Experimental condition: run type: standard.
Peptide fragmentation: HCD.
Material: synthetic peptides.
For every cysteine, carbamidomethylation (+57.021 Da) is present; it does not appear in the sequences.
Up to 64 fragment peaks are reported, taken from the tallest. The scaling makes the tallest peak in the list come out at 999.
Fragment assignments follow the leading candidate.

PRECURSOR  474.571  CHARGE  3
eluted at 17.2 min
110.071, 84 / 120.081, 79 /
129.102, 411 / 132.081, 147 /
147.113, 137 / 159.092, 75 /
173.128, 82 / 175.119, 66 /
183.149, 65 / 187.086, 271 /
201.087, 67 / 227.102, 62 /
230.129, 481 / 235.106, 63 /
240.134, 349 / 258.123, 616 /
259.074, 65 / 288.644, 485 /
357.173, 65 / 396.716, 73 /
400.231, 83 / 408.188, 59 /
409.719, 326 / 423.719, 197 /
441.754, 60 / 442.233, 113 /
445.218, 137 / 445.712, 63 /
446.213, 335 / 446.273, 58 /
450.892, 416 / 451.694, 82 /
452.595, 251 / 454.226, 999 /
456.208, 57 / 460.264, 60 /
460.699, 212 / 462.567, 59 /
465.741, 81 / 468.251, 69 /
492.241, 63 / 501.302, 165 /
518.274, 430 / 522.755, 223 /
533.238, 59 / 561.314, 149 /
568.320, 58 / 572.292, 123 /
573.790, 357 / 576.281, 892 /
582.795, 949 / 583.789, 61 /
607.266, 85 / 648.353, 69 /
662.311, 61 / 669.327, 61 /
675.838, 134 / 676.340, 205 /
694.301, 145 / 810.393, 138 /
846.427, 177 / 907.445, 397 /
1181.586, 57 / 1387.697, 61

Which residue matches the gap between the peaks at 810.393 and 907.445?
It works out to 97.052, which fits proline (P) (residue mass 97.053).

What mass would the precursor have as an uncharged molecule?
Applying (m/z − 1.00728) × 3 yields 1420.691 Da.

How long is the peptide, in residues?
Residues: 12.

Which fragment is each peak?
147.113: y1, 408.188: y3, 576.281: y5, 288.644: y5^2, 357.173: y6^2, 810.393: y7, 907.445: y8, 454.226: y8^2, 518.274: y9^2, 582.795: y10^2, 675.838: y11^2, 450.892: y11^3, 258.123: b2, 846.427: b7, 423.719: b7^2, 129.102: y1-H2O, 445.218: y8-H2O^2, 445.712: y8-NH3^2, 573.790: y10-H2O^2, 230.129: a2, 460.264: int. KPPH, 110.071: H immonium, 159.092: W immonium, 676.340: y11^2+i

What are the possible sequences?
AWEKPPHPACTK (0.99)